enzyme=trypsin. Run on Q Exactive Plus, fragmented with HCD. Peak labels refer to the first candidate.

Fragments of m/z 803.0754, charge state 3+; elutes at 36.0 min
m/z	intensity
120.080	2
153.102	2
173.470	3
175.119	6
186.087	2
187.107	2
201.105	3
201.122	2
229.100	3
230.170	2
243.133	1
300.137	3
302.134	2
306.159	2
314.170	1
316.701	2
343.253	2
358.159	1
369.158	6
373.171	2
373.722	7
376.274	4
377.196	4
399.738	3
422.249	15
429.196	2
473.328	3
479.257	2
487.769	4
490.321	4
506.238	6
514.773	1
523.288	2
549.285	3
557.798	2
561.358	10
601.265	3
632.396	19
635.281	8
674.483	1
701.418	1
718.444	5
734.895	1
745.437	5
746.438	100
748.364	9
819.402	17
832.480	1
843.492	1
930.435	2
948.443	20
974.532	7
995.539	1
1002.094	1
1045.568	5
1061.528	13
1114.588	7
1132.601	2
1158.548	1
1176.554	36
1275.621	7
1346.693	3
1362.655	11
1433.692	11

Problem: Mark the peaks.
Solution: 120.080 immonium F; 175.119 y1; 186.087 internal AN; 187.107 internal SV; 201.105 internal PM-CO; 229.100 internal PM; 230.170 tag ion; 243.133 internal IE; 300.137 internal PMA; 302.134 internal SVD; 306.159 y2; 314.170 internal IEA; 343.253 b1; 358.159 internal DIE; 373.171 internal ASVD; 377.196 y3; 429.196 internal DIEA; 490.321 b2; 506.238 y4; 561.358 b3; 601.265 internal PMASVD; 632.396 b4; 635.281 y5; 718.444 a5; 746.438 b5; 748.364 y6; 819.402 y7; 843.492 b6; 930.435 y8-H2O; 948.443 y8; 974.532 b7; 1045.568 b8; 1061.528 y9; 1114.588 b9-H2O; 1132.601 b9; 1158.548 y10-H2O; 1176.554 y10; 1275.621 y11; 1346.693 b11; 1362.655 y12; 1433.692 y13

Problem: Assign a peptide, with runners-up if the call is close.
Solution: [+229.1629]-IFAANPMASVDIEAIEEAMR
Estimated probability: 99%